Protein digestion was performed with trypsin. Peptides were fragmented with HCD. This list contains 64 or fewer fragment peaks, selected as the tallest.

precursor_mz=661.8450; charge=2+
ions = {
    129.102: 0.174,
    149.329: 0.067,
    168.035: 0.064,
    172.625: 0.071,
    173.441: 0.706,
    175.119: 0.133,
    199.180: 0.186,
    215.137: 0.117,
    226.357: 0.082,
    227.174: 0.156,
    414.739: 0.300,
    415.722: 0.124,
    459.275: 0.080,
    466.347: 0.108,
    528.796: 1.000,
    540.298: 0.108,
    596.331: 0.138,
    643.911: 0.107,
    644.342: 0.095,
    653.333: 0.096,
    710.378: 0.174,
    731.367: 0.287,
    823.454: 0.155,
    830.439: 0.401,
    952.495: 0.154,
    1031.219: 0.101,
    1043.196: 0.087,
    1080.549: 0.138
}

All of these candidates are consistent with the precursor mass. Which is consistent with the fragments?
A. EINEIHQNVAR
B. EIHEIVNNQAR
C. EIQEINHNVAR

C.

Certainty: secure
Assigned peaks: 175.119 is y1; 215.137 is a2; 459.275 is y4; 596.331 is y5; 653.333 is prec-NH3 2+; 710.378 is y6; 823.454 is y7; 952.495 is y8; 1080.549 is y9